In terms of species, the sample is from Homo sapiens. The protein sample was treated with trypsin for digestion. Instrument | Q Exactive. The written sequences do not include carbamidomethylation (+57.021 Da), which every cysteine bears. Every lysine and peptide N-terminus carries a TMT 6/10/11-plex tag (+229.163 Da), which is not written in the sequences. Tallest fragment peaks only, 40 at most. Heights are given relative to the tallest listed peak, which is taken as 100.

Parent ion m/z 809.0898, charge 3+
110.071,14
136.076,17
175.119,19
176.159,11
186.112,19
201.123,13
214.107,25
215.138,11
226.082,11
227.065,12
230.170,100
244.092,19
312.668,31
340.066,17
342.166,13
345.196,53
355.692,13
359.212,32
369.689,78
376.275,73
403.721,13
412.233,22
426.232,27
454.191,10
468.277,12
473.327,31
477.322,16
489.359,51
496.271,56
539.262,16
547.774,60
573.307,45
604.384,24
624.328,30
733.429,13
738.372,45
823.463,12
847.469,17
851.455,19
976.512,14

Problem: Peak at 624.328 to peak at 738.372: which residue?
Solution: Observed difference: 114.044. Matching residue: asparagine (N). Residue mass: 114.043.

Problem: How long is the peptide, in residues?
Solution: 16 residues.

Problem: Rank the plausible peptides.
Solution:
1. EHQNIQDLEIENEDLK (99%)

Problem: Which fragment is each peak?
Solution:
  376.275 y1
  489.359 y2
  604.384 y3
  733.429 y4
  847.469 y5
  976.512 y6
  359.212 b1
  496.271 b2
  624.328 b3
  312.668 b3^2
  738.372 b4
  369.689 b4^2
  851.455 b5
  426.232 b5^2
  547.774 b7^2
  539.262 b7-NH3^2
  468.277 a2
  823.463 a5
  244.092 internal QD
  110.071 immonium H
  230.170 intact tag

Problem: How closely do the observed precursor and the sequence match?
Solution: Since the calculated m/z is 809.0919, the error works out to -2.6 ppm.

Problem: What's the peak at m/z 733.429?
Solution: The signal at m/z 733.429 corresponds to y4, namely the last 4 residues (EDLK), charge 1+.

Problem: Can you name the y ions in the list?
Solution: y1, y2, y3, y4, y5 and y6.

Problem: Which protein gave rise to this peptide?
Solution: Uveal autoantigen with coiled-coil domains and ankyrin repeats (UACA, Q9BZF9), residues 292 to 307.